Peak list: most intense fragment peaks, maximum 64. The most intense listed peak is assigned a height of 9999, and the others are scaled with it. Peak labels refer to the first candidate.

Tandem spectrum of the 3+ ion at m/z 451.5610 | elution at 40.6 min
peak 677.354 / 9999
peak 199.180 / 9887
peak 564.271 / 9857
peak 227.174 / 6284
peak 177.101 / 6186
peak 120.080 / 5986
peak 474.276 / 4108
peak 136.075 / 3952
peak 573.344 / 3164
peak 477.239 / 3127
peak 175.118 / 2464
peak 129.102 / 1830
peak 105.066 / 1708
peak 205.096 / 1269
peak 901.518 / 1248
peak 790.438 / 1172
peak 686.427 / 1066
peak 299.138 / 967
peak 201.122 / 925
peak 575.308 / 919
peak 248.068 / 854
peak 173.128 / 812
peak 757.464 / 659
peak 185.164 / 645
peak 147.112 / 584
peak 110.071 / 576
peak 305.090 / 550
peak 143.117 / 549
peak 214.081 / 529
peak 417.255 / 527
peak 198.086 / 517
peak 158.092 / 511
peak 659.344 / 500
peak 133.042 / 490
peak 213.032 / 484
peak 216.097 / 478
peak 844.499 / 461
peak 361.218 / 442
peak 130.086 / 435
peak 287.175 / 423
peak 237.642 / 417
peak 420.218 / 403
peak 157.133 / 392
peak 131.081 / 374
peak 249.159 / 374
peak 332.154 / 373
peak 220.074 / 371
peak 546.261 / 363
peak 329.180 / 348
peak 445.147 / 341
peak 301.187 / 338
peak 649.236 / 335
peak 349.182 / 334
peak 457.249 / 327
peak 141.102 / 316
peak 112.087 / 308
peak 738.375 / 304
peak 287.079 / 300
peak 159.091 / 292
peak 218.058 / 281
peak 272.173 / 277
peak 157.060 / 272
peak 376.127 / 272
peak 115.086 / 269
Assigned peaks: 175.118 is y1 | 417.255 is y4 | 474.276 is y5 | 237.642 is y5(2+) | 573.344 is y6 | 287.175 is y6(2+) | 686.427 is y7 | 757.464 is y8 | 844.499 is y9 | 901.518 is y10 | 205.096 is b2 | 158.092 is y1-NH3 | 457.249 is y5-NH3 | 649.236 is b7-H2O | 177.101 is a2 | 198.086 is GSA-H2O internal | 216.097 is GSA internal | 287.079 is SC[Carbamidomethyl]G-H2O internal | 305.090 is SC[Carbamidomethyl]G internal | 329.180 is GSAI internal | 376.127 is C[Carbamidomethyl]GSA internal | 112.087 is imm. R-NH3 | 120.080 is imm. F | 133.042 is imm. C(cam)
Top hit: GFSC[Carbamidomethyl]GSAIVGGGKR (99%)
Elemental formula: C56H93N19O18S
Precursor mass error: -4.1 ppm
Matched intensity: 34%
Bonds covered: 9 of 13
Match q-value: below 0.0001
Source protein: Keratin, type II cytoskeletal 4 (KRT4, P19013)
Location: 14-27

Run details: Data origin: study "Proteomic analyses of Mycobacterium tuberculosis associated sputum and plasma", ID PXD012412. The study's record names Mycobacterium tuberculosis and Homo sapiens. Proteomic survey of sputum and blood plasma from people with active tuberculosis, latent tuberculosis and healthy individuals, aiming to find biomarkers that distinguish infection outcomes. The sample: extract: FASP tryptic digest. Proteolysis: trypsin. Fragmentation was carried out by HCD, with Q Exactive as the instrument.